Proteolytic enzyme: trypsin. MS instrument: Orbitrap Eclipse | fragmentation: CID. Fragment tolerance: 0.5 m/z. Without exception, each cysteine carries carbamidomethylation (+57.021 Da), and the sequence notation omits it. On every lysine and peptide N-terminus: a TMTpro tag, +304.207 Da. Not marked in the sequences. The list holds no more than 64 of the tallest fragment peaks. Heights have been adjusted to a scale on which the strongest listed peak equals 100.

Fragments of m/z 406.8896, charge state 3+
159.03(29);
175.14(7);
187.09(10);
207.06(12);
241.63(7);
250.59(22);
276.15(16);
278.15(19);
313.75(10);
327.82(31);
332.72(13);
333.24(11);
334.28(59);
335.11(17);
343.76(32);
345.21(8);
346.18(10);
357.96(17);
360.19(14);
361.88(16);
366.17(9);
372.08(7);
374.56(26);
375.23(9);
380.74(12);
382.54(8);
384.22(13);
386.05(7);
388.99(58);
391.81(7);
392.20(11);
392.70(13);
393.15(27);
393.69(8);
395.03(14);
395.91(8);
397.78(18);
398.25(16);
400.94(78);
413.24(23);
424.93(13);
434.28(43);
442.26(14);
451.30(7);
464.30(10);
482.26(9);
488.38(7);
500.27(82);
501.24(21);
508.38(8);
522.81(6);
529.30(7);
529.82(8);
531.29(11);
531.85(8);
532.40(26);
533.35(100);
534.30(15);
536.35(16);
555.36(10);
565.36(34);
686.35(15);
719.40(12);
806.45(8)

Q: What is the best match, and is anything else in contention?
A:
#1 EVWSHTR (prob. 0.99)

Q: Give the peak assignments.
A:
imm W 159.03
y_1 175.14
y_4-18^2 241.63
y_4^2 250.59
y_2 276.15
y_5^2 343.76
y_6^2 393.15
precursor-18^3 400.94
y_3 413.24
b_1 434.28
y_4 500.27
y_4 iso1 501.24
b_6^2 522.81
b_2 533.35
b_2 iso1 534.30
y_5 686.35
b_3 719.40
b_4 806.45

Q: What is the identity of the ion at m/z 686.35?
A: That's y_5 at m/z 686.35, in other words the last 5 residues (WSHTR), charge 1+.